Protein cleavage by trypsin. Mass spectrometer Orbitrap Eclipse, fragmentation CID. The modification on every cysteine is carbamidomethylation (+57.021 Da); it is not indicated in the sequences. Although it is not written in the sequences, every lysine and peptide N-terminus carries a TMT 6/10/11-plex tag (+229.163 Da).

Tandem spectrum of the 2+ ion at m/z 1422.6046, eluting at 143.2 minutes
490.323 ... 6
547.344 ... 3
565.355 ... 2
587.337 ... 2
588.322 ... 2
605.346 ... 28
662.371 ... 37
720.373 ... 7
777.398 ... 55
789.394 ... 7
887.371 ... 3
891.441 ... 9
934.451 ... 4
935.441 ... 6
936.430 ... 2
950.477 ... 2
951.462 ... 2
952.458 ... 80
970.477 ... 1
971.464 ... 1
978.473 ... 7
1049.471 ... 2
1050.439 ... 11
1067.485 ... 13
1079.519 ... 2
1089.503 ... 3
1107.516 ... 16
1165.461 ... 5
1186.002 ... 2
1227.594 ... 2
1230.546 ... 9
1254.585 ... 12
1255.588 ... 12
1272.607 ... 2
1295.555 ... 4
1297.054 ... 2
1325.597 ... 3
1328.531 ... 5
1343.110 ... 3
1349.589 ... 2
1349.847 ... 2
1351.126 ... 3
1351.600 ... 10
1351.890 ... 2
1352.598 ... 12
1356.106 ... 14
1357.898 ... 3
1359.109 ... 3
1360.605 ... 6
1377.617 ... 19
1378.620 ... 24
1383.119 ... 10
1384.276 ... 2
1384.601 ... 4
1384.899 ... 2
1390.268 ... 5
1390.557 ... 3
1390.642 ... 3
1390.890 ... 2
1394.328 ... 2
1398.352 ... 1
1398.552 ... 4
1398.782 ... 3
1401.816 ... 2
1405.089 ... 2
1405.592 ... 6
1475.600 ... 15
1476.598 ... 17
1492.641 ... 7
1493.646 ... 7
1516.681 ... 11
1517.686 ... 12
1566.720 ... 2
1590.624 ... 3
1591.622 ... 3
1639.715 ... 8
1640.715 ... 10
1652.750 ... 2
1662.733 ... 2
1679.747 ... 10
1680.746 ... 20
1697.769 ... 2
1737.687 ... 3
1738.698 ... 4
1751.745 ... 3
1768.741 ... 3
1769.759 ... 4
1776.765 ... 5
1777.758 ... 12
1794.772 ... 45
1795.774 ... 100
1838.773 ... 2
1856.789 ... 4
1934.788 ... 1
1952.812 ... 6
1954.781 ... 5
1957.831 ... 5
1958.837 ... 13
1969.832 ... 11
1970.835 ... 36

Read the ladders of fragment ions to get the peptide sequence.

The 2+ precursor ion, m/z 1422.6046, has neutral mass 2843.195 Da.

y series, C-terminal end first, starting from the mass of water plus a proton (19.018):
y 605.346: +586.328 = unidentified residues
y 720.373: +115.027 = D
y 887.371: +166.998 = S(+79.97)
y 1050.439: +163.068 = Y
y 1165.461: +115.022 = D
y 1328.531: +163.070 = Y
y 1475.600: +147.069 = F
y 1590.624: +115.024 = D
y 1737.687: +147.063 = F
Remaining mass between the last y ion and MH+: 1106.51 = unidentified residues

b fragments, read from the N-terminus, starting with one proton (1.007):
b2 490.323: +489.316 = a mass that would fit F + L/I, after taking off the terminal +229.16
b3 547.344: +57.021 = G
b4 662.371: +115.027 = D
b5 777.398: +115.027 = D
b6 891.441: +114.043 = N
b7 978.473: +87.032 = S
b8 1107.516: +129.043 = E
b9 1254.585: +147.069 = F
b11 1516.681: +262.096 = a mass that would fit D + F, or M + M
b12 1679.747: +163.066 = Y
b13 1794.772: +115.025 = D
b14 1957.831: +163.059 = Y

What the steps support is {489.316}GDDNSEFDFYDYS[Phospho]D{586.328}; they leave the rest open.

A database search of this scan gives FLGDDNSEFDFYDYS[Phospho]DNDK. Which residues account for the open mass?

489.316 Da is [TMT6plex]-FL, whose residues add up to 489.315.
586.328 Da is NDK[TMT6plex], whose residues add up to 586.328.
Whole peptide: calculated 2843.189 Da, measured 2843.195.

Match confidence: confident, 99%
Assigned peaks:
952.458	y6-H3PO4
777.398	b5
1794.772	b13
662.371	b4
605.346	y3
1378.620	y9-H3PO4+i
1680.746	b12+i
1377.617	y9-H3PO4
1476.598	y9+i
1107.516	b8
1475.600	y9
1067.485	y7-H3PO4
1777.758	b13-NH3
1255.588	b9+i
1517.686	b11+i
1254.585	b9
1352.598	b10-H2O+i
1969.832	y14-H3PO4
1050.439	y6
1516.681	b11
1351.600	b10-H2O
1679.747	b12
1640.715	y11-H3PO4+i
1230.546	y8-H3PO4
891.441	b6
1639.715	y11-H3PO4
1493.646	y10-H3PO4+i
789.394	y5-H3PO4
1492.641	y10-H3PO4
978.473	b7
720.373	y4
490.323	b2
1957.831	b14
1165.461	y7
1776.765	b13-H2O
1328.531	y8
1769.759	y12-H3PO4+i
1738.698	y11+i
1089.503	b8-H2O
1591.622	y10+i
1590.624	y10
547.344	b3
1737.687	y11
1768.741	y12-H3PO4
887.371	y5
588.322	y3-NH3
1079.519	a8
587.337	y3-H2O
950.477	a7